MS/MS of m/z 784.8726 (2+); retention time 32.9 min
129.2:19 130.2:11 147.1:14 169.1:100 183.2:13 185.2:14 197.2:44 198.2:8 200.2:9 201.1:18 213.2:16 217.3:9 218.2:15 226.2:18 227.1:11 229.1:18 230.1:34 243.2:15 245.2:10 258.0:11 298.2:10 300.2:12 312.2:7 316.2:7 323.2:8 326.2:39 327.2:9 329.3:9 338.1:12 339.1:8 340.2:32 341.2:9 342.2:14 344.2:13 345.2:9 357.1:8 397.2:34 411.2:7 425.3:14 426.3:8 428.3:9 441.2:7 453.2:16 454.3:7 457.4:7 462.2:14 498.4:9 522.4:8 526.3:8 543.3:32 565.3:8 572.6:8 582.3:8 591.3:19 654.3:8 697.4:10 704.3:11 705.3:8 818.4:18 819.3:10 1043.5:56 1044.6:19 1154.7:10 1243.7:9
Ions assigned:
147.1: y1
218.2: y2
462.2: y4
591.3: y5
704.3: y6
818.4: y7
1043.5: y9
522.4: y9^2
1243.7: y11
197.2: b2
326.2: b3
397.2: b4
526.3: b5
129.2: y1-H2O
200.2: y2-H2O
201.1: y2-NH3
329.3: y3-H2O
169.1: a2
298.2: a3
819.3: y7+i
1044.6: y9+i
ID: PVEAEPQNIEDEAK 0.99
Precursor error: -3.8 ppm | Intensity explained: 48% | Bond coverage: 10 of 13 | Protein: Aspartyl/asparaginyl beta-hydroxylase (ASPH, Q12797) | Position in protein: 135-148 | Species: Homo sapiens | Precursor neutral mass: 1567.731 Da | Peptide ends: one end was not made by the enzyme | Residues the ladder does not order: P1-V2, P6-Q7, D11-E12

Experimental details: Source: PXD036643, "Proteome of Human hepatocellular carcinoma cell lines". Species: Homo sapiens. Enzyme used for proteolysis: trypsin. The measurements used Q Exactive HF as the mass spectrometer and HCD for fragmentation. The fragment scans are low resolution (about ±0.5 m/z).